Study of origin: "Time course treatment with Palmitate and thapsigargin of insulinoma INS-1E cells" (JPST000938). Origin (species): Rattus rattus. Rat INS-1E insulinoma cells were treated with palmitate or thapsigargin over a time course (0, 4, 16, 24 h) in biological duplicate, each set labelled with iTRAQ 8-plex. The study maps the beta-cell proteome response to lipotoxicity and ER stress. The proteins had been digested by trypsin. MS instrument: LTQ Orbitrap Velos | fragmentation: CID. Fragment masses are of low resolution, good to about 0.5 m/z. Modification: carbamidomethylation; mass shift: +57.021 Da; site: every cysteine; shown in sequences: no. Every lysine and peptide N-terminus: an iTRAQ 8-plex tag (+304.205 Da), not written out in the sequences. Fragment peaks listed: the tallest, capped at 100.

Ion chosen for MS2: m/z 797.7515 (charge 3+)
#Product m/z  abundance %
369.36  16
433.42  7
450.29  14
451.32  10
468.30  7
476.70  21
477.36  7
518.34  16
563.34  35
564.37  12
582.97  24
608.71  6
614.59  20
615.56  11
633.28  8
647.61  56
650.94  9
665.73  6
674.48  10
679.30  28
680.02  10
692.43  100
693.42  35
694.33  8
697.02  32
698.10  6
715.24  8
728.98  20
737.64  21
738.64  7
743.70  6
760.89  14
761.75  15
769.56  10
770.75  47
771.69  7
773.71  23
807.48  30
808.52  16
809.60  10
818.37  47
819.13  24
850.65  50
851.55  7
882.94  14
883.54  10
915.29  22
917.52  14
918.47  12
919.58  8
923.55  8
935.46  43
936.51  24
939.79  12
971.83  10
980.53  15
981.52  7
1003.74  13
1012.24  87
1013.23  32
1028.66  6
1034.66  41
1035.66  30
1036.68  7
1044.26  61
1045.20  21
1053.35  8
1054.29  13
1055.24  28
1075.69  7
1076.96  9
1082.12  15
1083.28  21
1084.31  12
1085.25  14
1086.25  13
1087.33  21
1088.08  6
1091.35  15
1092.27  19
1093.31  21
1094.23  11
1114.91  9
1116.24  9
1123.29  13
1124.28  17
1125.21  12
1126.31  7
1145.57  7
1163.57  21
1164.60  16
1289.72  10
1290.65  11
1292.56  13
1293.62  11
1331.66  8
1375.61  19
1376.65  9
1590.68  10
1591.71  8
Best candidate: KSQM(+15.99)EEVQDELFQR 99%
PTMs: oxidation on M4 | Molecular formula: C88[13C]14H167N27[15N]2O34S | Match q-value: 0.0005 | Order not shown by the fragments: S2-M4, F12-R14
Interpreted peaks:
ion	m/z
y3	450.29
y4	563.34
y5	692.43
y6	807.48
y7	935.46
y7++	468.30
y8	1034.66
y9	1163.57
y10	1292.56
b1	737.64
b1++	369.36
b7++	728.98
b9++	850.65
b10++	915.29
b11++	971.83
y3-NH3	433.42
y5-H2O	674.48
y9-H2O	1145.57
y4 iso1	564.37
y5 iso1	693.42
b1 iso1	738.64
y6 iso1	808.52
y7 iso1	936.51
y8 iso1	1035.66
y9 iso1	1164.60
y10 iso1	1293.62